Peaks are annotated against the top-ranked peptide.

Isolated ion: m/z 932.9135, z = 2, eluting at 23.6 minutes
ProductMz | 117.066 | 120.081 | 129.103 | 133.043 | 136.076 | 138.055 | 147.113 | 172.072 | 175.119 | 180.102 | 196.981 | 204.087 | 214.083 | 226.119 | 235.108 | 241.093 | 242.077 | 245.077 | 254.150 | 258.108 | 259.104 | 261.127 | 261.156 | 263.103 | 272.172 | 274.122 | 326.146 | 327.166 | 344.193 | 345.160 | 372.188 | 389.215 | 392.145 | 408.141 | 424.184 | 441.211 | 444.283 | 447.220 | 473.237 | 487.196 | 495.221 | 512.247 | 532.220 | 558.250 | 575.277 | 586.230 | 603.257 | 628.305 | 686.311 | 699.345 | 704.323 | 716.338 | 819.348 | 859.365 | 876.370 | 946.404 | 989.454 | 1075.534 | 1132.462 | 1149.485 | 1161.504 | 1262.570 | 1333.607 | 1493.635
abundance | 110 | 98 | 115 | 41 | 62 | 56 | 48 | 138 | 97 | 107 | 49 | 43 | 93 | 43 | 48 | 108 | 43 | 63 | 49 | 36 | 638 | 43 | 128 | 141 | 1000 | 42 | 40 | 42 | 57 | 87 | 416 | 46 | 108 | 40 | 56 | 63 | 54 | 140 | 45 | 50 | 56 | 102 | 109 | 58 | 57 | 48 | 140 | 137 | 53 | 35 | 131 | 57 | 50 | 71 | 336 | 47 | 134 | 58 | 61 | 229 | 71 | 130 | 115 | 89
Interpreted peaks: 147.113 = y1 +K, 261.156 = y2 +N, 447.220 = y4 +GE, 575.277 = y5 +Q, 704.323 = y6 +E, 819.348 = y7 +D, 1149.485 = y10 +C(+57.02)IG, 1262.570 = y11 +L, 1333.607 = y12 +A, 1493.635 = y13 +C(+57.02), 259.104 = b2 +(+57.02)-SN, 372.188 = b3 +L, 532.220 = b4 +C(+57.02), 603.257 = b5 +A, 716.338 = b6 +L, 876.370 = b7 +C(+57.02), 989.454 = b8 +I, 1161.504 = b10 +GD, 129.103 = y1-H2O, 558.250 = y5-NH3, 686.311 = y6-H2O, 1132.462 = y10-NH3, 241.093 = b2-H2O, 242.077 = b2-NH3, 586.230 = b5-NH3, 117.066 = a1, 344.193 = a3, 245.077 = int. DE, 258.108 = int. EQ, 274.122 = int. LC(+57.02), 345.160 = int. LC(+57.02)A, 133.043 = immonium C(cam)
Match: (+57.02)-SNLC(+57.02)ALC(+57.02)IGDEQGENK
Est. probability: 70%
Other contenders: another sequence or form, 30%
Precursor neutral mass: 1863.812 Da

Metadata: The origin of the sample is Homo sapiens. Sputum solubilised with DTT in PBS, centrifuged; RapiGest, iodoacetamide alkylation, trypsin digestion, Evotip C18 desalting; label-free nano-LC-MS/MS on Q Exactive HF, 35 min gradient, data-dependent top-16 HCD, positive mode. Sample details: material: sputum. The protein sample was treated with trypsin for digestion. Instrument = Q Exactive HF.